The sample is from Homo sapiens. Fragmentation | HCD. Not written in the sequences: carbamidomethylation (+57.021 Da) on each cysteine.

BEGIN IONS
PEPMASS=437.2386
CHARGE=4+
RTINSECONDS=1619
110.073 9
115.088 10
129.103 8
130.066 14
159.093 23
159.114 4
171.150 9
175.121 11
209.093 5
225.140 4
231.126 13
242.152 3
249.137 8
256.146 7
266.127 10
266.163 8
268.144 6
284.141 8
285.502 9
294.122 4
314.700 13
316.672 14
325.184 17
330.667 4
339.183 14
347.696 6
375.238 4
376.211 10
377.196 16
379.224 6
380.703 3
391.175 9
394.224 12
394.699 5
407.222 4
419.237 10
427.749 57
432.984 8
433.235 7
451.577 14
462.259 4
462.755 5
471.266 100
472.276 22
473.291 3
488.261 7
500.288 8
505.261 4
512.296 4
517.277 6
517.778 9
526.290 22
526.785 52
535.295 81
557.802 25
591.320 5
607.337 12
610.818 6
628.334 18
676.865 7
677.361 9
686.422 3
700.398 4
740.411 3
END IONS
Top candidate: KHQPWQSPERPLSR, probability 99%
Chemical formula: C77H120N26O21; Error: +7.5 ppm; Intensity explained: 69%; Protein's organism: Homo sapiens; Observed mass: 1744.925 Da; Residues the ladder does not order: K1-H2, R10-P11, L12-S13
Annotated peaks:
immonium H: 110.07
immonium W: 159.09
y1: 175.12
b2-NH3: 249.14
internal-PW-CO: 256.15
internal-HQ: 266.13
b2: 266.16
internal-PW: 284.14
y7^3: 285.50
y5^2: 314.70
b5-NH3^2: 330.67
b5^2: 339.18
y3: 375.24
b3-H2O: 376.21
b3-NH3: 377.20
y6^2: 379.22
b3: 394.22
b6-NH3^2: 394.70
y7-NH3^2: 419.24
y7^2: 427.75
precursor-NH3^4: 432.98
precursor-NH3^4 isotope: 433.24
y11^3: 451.58
y8-H2O^2: 462.26
y8-NH3^2: 462.76
y8^2: 471.27
y9-H2O^2: 526.29
y9-NH3^2: 526.79
y9^2: 535.30
y10^2: 628.33
y11^2: 676.87
b5: 677.36
y6-NH3: 740.41